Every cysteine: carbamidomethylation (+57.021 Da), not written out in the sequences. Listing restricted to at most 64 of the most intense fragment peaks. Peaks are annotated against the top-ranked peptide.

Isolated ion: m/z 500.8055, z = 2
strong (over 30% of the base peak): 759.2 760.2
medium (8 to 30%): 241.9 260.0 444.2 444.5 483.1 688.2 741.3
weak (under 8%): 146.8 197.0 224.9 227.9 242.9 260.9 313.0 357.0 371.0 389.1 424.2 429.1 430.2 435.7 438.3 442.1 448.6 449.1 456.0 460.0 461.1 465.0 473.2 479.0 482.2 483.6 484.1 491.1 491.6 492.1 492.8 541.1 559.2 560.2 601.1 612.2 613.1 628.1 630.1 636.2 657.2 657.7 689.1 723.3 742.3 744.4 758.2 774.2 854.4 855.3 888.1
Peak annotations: 260.0 y2, 460.0 y4, 559.2 y5, 688.2 y6, 759.2 y7, 444.2 y8 2+, 241.9 b2, 313.0 b3, 612.2 b6, 741.3 b7, 854.4 b8, 224.9 b2-NH3, 491.6 p-H2O 2+, 560.2 y5 isotope, 689.1 y6 isotope, 760.2 y7 isotope, 855.3 b8 isotope
Shortlist:
#1 LKAEVAELK: 0.99
Precursor mass error: +0.0 ppm
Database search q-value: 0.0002
Observed mass: 999.596 Da

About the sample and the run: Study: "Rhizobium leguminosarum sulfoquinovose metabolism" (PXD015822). The sample material stems from Rhizobium cf. leguminosarum. Experimental condition: material: whole cell lysate; treatment: sulfoquinovose. Digestion protease: trypsin. The measurements used LTQ Orbitrap Elite as the mass spectrometer and CID for fragmentation. Fragment m/z values are accurate only to about 0.5.